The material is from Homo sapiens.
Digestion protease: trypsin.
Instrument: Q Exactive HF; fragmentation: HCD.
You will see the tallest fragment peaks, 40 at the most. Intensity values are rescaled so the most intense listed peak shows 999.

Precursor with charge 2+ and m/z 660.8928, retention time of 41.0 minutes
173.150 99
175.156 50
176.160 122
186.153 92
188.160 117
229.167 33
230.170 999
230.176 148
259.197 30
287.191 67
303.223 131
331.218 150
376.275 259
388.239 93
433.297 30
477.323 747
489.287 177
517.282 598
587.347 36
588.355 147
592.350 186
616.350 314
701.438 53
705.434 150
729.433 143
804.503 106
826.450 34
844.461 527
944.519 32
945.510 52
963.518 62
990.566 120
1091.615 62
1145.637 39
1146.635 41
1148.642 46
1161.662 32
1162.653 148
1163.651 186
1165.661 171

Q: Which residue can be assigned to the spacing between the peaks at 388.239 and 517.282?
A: The observed gap, 129.043, agrees with the residue mass of glutamate (E), 129.043.

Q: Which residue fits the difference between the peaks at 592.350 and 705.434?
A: That is a gap of 113.084, so it matches leucine or isoleucine (L/I) (residue mass 113.084).

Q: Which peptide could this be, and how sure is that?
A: (+229.16)-TGEVLDTK(+229.16)
P(correct): 0.99

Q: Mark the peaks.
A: 230.170 (whole tag); 477.323 (y(2)); 517.282 (b(3)); 844.461 (b(6)); 616.350 (b(4)); 376.275 (y(1)); 592.350 (y(3)); 489.287 (a(3)); 705.434 (y(4)); 331.218 (b(1)); 588.355 (a(4)); 729.433 (b(5)); 303.223 (a(1)); 990.566 (y(7)); 804.503 (y(5)); 388.239 (b(2)); 701.438 (a(5)); 945.510 (b(7)); 826.450 (b(6)-H2O)

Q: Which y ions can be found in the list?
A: y1, y2, y3, y4, y5 and y7.